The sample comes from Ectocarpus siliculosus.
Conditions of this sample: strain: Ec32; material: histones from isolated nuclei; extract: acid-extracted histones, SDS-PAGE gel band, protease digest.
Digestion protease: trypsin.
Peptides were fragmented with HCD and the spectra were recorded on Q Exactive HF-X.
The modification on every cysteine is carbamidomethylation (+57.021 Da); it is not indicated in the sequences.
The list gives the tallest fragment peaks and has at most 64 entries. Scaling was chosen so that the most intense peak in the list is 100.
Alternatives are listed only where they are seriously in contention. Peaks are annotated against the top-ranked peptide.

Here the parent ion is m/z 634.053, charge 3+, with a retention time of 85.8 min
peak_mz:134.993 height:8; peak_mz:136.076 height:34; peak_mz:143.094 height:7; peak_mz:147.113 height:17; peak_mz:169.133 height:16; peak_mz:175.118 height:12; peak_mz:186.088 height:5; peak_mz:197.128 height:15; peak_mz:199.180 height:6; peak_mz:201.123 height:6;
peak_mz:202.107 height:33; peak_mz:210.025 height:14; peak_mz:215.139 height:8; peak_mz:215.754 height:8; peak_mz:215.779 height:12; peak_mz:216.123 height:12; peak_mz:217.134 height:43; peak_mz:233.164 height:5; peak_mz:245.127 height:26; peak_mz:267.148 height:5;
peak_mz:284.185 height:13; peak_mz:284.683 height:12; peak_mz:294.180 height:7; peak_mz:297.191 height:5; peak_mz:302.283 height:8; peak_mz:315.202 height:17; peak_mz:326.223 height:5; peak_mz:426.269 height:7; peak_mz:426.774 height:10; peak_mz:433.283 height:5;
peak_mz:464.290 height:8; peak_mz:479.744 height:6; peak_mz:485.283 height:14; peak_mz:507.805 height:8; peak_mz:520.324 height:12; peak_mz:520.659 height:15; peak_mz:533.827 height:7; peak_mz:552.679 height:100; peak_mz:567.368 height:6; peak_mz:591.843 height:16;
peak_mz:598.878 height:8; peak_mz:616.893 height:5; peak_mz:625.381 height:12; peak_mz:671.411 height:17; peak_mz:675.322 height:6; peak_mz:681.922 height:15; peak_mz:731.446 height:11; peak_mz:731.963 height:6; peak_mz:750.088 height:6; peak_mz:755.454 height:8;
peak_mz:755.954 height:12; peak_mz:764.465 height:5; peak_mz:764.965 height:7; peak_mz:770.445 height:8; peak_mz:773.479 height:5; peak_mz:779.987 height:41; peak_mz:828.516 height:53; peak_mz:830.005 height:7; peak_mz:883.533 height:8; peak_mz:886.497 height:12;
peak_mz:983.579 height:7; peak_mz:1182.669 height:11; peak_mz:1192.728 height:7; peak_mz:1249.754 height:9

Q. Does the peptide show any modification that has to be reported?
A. No.

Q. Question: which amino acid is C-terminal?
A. Lysine, written K.

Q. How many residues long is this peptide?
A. Its length is 18 residues.

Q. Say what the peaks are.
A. 147.113 is y1+ | 315.202 is y3+ | 770.445 is y7+ | 883.533 is y8+ | 1192.728 is y11+ | 1249.754 is y12+ | 625.381 is y12++ | 681.922 is y13++ | 779.987 is y15++ | 520.324 is y15+++ | 828.516 is y16++ | 552.679 is y16+++ | 245.127 is b2+ | 201.123 is y2-NH3+ | 297.191 is y3-H2O+ | 217.134 is a2+ | 294.180 is int(PPV) | 520.659 is y15+++ M+1

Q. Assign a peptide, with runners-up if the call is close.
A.
1) PFPPVLGPLVLGRLEPAK (near certain)